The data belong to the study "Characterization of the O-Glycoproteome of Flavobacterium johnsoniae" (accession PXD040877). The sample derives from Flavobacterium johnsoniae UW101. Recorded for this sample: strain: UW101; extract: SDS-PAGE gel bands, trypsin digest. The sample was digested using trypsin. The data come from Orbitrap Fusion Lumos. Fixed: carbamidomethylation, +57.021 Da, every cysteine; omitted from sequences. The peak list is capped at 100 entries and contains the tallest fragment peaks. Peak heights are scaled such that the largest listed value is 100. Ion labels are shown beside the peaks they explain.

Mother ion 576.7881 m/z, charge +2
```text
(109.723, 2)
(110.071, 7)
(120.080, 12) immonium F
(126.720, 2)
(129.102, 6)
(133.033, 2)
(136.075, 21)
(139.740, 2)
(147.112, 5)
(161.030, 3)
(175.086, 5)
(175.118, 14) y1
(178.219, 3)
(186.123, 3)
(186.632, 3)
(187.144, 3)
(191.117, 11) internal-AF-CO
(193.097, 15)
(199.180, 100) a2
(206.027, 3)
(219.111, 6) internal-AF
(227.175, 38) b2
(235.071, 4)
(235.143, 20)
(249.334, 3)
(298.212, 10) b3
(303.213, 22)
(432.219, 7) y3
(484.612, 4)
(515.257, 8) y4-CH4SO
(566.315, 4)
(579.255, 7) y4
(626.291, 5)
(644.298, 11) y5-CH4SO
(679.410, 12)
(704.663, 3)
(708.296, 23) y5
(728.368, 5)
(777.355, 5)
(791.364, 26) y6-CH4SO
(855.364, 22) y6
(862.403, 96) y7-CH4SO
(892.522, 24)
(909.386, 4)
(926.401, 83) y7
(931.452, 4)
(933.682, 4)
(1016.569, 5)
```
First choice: LIAFEM[+15.9949]QER (99%)
Modified residues: oxidation on M6 | Theoretical neutral mass: 1151.5645 Da | Cleavages seen: 6 of 8 | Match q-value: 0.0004 | Protein's organism: Flavobacterium johnsoniae